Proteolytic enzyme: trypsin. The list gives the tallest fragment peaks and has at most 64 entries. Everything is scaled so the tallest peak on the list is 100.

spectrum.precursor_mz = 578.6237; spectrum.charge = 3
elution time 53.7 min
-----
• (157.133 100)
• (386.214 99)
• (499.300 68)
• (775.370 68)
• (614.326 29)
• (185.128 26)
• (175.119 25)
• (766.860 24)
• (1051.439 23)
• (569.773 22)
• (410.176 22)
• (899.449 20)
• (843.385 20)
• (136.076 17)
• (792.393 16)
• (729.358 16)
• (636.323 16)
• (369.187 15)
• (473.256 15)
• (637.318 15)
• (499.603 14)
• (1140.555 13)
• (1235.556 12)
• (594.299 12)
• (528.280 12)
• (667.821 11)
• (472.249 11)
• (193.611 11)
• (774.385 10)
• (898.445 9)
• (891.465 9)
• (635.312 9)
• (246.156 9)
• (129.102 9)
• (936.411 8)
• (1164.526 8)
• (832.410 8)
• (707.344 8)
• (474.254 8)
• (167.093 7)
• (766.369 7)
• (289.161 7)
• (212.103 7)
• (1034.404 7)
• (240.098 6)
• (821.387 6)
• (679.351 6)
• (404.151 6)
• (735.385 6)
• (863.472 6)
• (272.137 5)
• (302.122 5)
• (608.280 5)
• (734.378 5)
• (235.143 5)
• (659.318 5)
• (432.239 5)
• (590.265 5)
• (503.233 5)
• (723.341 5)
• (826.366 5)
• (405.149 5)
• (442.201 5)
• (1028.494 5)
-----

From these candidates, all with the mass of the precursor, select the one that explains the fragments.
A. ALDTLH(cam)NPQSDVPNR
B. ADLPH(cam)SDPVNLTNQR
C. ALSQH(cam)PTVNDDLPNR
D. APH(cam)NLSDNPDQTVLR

Which one? C, ALSQH(cam)PTVNDDLPNR. Matching b and y ions: 7 for A, 3 for B, 16 for C and 1 for D.

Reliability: good
Fragment annotation:
- 157.133: a2
- 386.214: y3
- 499.300: y4
- 775.370: y13++
- 614.326: y5
- 185.128: b2
- 175.119: y1
- 766.860: y13-NH3++
- 410.176: internal SQH(cam)
- 843.385: y7
- 792.393: b7
- 729.358: y6
- 369.187: y3-NH3
- 1140.555: y10
- 1235.556: b11
- 594.299: b5
- 667.821: y11++
- 193.611: y3++
- 774.385: b7-H2O
- 891.465: b8
- 766.369: y13-H2O++
- 289.161: y2
- 212.103: internal PN
- 863.472: a8
- 272.137: y2-NH3
- 659.318: y11-NH3++
- 826.366: y7-NH3